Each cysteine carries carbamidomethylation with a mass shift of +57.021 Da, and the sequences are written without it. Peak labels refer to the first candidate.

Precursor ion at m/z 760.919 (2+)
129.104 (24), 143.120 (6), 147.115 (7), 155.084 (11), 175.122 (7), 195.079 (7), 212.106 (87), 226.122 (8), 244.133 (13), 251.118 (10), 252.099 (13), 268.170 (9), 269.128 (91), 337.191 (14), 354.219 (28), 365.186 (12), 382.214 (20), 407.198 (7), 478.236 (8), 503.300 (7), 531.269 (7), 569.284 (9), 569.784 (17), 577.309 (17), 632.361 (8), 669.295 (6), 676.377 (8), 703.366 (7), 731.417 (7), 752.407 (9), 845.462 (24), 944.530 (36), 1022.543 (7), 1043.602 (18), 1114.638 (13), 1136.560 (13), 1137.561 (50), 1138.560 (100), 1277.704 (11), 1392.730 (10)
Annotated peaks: 175.122 is y1 +R | 503.300 is y4 +TLN | 731.417 is y6 +VE | 845.462 is y7 +N | 944.530 is y8 +V | 1043.602 is y9 +V | 1114.638 is y10 +A | 1277.704 is y11 +Y | 1392.730 is y12 +D | 244.133 is b2 +KD | 407.198 is b3 +Y | 478.236 is b4 +A | 577.309 is b5 +V | 676.377 is b6 +V | 226.122 is b2-H2O | 752.407 is p-NH3^2
Top candidate: KDYAVVNVETLNR (high)
Elemental formula: C66H109N19O22
Theoretical neutral mass: 1519.7995 Da
Species: Brochothrix thermosphacta
Observed mass: 1519.823 Da

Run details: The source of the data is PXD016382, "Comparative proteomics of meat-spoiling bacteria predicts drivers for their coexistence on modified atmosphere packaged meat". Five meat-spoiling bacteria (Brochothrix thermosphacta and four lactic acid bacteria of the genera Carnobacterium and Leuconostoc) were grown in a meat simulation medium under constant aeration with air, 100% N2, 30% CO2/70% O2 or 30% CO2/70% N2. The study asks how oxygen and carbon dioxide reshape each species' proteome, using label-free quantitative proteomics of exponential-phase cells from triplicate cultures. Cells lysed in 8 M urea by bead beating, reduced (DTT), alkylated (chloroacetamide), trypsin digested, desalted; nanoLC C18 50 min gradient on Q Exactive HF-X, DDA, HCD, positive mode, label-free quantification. Sample conditions: material: bacterial cells; medium: meat simulation medium; time: exponential growth phase. The protein sample was treated with trypsin for digestion. Mass spectrometer Q Exactive HF-X, fragmentation HCD.